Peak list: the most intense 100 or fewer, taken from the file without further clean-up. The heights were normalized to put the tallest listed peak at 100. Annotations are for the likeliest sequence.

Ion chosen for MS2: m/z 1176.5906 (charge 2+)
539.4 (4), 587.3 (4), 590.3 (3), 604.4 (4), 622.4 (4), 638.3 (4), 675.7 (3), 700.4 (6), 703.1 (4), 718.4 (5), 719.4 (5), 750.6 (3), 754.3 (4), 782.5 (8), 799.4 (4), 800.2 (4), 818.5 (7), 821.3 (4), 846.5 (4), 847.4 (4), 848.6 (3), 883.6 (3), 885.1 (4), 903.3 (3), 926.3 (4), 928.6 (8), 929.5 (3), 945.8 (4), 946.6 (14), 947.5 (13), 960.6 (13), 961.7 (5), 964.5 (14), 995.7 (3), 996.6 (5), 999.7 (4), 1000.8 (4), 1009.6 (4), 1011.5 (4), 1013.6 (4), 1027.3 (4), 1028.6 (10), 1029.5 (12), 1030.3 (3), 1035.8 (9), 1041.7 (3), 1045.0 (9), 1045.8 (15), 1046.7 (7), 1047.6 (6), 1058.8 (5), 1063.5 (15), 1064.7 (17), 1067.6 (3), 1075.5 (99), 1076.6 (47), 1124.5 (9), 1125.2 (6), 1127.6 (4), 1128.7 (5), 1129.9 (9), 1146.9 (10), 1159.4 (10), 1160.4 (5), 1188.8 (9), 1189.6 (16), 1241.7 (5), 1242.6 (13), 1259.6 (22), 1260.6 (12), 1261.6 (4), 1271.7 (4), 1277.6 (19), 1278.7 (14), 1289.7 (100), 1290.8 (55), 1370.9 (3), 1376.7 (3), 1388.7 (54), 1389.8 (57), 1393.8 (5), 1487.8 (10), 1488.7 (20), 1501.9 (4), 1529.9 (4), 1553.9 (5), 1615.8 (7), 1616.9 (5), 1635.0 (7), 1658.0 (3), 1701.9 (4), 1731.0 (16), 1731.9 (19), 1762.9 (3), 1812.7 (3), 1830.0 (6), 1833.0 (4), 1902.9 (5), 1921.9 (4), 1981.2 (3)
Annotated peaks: 590.3 y6, 718.4 y7 +Q, 846.5 y8 +Q, 960.6 y9 +N, 1075.5 y10 +D, 1188.8 y11 +I, 1289.7 y12 +T, 1388.7 y13 +V, 1487.8 y14 +V, 1615.8 y15 +Q, 1731.0 y16 +D, 1830.0 y17 +V, 622.4 b6, 964.5 b9 +DQV, 1063.5 b10 +V, 1277.6 b12 +TI, 1762.9 b16, 700.4 y7-H2O, 1271.7 y12-H2O, 604.4 b6-H2O, 847.4 b8-H2O, 1259.6 b12-H2O, 1488.7 b14-H2O, 1902.9 b18-H2O, 961.7 y9 13C, 1076.6 y10 13C, 1278.7 b12 13C, 1290.8 y12 13C, 1389.8 y13 13C, 1731.9 y16 13C
Candidate sequences:
- TYSGNVDQVVTIDNQQSALTAK (99%)
Modified residues: none
Theoretical neutral mass: 2351.1605 Da
Precursor error: +2.6 ppm
Bonds covered: 12 of 21
Precursor neutral mass: 2351.167 Da
Order not shown by the fragments: T1-N5, S17-K22

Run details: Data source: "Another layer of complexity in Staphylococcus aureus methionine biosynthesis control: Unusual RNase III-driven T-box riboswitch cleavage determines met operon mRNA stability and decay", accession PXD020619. The biological source of the sample is Staphylococcus aureus subsp. aureus str. Newman. Enzymatic digestion was performed using trypsin. The peptide ions were fragmented by CID. Expect fragment mass errors of up to 0.5 m/z.